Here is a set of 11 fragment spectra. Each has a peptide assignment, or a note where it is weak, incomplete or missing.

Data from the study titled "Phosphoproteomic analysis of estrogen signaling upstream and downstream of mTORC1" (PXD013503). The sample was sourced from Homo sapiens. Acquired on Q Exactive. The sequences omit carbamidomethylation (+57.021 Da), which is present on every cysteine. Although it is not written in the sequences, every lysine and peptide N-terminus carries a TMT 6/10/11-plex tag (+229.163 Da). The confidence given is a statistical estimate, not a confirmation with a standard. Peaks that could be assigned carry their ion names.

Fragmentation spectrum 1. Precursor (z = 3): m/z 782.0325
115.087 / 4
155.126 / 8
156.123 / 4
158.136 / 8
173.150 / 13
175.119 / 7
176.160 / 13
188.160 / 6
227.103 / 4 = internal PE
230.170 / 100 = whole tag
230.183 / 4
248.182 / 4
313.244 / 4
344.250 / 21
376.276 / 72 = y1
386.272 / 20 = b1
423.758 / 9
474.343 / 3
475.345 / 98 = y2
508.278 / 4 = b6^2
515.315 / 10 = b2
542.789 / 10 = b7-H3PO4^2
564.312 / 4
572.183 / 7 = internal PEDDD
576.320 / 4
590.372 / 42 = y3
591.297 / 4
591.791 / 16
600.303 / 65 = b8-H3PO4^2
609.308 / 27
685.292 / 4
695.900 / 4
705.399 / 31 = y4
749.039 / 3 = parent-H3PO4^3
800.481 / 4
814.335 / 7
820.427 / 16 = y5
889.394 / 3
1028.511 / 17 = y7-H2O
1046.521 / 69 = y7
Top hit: RESRQES[+79.9663]DPEDDDVK isolated at M+1
Probability: 0.95
Calculated monoisotopic mass: 2342.0793 Da
Share of listed intensity explained: 76%
Order not fixed by the main ion series: S3-E6, S7-D8, P9-E10

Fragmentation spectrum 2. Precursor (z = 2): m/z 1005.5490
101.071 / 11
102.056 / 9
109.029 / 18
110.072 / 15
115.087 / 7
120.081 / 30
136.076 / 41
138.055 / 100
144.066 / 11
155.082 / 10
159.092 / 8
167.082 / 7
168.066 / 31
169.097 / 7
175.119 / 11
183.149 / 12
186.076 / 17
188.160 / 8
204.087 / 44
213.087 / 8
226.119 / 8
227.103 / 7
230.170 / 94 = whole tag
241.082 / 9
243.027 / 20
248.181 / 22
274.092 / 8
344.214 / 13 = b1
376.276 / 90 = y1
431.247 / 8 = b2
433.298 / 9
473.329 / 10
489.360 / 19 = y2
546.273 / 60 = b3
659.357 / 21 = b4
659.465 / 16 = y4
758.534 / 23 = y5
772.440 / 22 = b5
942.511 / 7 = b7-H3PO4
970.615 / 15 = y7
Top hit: NSDLLTS[+79.9663]PDVGLLK
Probability: 0.85
Other contenders: NSDLLT[+79.9663]SPDVGLLK 0.15
Calculated monoisotopic mass: 2009.0852 Da
Share of listed intensity explained: 44%
Order not fixed by the main ion series: T6-S7, P8-D9, G11-L12

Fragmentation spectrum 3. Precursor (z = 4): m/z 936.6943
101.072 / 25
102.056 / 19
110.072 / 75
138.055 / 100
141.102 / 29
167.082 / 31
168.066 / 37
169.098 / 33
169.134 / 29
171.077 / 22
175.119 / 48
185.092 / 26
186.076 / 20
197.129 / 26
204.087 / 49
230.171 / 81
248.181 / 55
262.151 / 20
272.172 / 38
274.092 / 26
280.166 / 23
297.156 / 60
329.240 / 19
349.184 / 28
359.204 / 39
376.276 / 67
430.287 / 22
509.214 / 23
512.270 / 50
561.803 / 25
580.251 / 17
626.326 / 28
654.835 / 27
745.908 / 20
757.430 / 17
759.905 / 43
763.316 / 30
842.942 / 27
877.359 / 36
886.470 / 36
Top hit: not identified

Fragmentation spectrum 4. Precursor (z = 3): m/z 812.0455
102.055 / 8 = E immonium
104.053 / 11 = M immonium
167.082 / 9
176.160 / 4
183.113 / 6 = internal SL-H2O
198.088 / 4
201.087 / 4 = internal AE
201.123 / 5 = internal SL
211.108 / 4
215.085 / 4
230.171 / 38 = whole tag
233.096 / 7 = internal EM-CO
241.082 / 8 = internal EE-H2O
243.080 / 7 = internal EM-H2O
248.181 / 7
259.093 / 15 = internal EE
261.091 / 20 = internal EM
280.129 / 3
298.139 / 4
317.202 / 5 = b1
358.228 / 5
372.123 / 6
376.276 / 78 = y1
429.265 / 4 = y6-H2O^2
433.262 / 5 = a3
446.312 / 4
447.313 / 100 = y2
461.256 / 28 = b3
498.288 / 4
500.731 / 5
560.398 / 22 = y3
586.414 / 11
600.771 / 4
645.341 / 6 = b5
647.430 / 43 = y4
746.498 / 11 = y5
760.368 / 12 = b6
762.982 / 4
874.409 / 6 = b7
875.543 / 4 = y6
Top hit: SGSPSDNS[+79.9663]GAEEMEVSLAK isolated at M+1
Probability: 0.99
Calculated monoisotopic mass: 2432.1184 Da
Share of listed intensity explained: 85%
Order not fixed by the main ion series: G2-S3, P4-S5, S8-M13

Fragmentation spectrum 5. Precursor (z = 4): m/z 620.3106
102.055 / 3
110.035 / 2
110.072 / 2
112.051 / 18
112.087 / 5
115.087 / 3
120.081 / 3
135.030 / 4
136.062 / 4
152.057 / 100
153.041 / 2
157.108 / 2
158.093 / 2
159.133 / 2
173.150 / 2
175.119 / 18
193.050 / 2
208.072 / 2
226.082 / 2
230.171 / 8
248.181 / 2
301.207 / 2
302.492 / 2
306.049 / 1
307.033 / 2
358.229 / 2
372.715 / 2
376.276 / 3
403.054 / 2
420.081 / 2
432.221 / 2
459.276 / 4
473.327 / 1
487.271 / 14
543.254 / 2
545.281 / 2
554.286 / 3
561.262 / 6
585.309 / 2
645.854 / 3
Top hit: none found

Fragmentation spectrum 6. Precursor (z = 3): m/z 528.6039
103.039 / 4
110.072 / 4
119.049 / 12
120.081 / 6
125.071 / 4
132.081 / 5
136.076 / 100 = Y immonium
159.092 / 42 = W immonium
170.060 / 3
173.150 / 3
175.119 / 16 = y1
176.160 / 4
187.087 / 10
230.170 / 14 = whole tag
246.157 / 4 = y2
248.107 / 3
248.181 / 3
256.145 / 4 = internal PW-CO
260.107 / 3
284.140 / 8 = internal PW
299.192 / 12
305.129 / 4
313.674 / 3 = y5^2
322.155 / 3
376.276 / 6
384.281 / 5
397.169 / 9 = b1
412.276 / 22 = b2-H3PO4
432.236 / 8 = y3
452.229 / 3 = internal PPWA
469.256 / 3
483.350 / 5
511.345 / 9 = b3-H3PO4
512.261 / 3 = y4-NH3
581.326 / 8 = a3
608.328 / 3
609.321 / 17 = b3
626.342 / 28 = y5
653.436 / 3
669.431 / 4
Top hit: S[+79.9663]IVWYPPWAR
Probability: 0.99
Calculated monoisotopic mass: 1582.7900 Da
Share of listed intensity explained: 73%
Order not fixed by the main ion series: I2-V3, W4-Y5

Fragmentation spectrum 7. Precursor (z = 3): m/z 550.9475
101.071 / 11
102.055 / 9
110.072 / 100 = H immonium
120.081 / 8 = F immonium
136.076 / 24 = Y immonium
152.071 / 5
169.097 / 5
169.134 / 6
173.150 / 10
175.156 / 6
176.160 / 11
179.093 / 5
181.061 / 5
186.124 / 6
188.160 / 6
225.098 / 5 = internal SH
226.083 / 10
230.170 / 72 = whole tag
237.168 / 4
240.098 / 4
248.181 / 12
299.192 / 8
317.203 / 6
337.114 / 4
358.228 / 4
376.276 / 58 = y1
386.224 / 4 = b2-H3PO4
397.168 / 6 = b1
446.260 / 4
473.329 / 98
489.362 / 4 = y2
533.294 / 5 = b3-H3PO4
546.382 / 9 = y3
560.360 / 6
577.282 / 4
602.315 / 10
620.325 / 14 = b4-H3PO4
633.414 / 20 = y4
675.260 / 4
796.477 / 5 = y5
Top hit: S[+79.9663]SFSHYSGLK
Probability: 0.40
Other contenders: SS[+79.9663]FSHYSGLK 0.40; SSFS[+79.9663]HYSGLK 0.15

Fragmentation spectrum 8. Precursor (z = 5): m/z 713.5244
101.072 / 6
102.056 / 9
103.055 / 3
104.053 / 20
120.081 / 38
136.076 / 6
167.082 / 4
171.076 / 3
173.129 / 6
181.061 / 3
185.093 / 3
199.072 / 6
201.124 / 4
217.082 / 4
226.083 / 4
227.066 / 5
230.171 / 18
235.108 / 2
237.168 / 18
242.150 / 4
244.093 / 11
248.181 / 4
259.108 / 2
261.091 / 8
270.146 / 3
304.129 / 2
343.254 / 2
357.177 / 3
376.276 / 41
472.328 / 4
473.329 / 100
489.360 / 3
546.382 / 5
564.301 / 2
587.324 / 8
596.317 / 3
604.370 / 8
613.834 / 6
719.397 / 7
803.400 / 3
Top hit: no confident match

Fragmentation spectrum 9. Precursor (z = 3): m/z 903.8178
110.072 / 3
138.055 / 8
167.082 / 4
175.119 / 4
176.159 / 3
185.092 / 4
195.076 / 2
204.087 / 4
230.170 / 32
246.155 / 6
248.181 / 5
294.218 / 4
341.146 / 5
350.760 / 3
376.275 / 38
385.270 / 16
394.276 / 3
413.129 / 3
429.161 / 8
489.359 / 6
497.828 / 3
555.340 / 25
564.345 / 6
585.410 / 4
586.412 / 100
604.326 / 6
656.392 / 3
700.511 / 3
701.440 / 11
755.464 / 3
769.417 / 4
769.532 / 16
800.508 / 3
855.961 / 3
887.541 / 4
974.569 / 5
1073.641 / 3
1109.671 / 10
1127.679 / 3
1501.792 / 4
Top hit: none found

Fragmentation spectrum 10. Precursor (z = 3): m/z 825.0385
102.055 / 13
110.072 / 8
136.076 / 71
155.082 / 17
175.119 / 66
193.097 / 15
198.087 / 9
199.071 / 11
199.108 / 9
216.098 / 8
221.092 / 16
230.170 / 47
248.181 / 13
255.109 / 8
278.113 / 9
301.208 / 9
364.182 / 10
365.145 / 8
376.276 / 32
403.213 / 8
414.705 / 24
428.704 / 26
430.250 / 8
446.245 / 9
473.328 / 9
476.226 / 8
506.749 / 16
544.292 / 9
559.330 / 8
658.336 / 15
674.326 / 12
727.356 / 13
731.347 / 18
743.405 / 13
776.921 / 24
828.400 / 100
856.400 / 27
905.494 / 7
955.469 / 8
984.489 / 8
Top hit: unknown

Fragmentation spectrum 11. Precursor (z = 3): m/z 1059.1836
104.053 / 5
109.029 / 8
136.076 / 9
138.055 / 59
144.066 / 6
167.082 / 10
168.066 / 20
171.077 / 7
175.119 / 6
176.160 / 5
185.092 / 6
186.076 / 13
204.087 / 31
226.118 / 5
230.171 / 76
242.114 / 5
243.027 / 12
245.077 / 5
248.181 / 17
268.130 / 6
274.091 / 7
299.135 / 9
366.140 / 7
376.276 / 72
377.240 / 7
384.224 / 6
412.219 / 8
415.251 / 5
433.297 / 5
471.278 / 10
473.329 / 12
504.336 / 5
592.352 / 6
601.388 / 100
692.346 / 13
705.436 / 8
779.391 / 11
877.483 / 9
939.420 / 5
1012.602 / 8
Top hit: no peptide assigned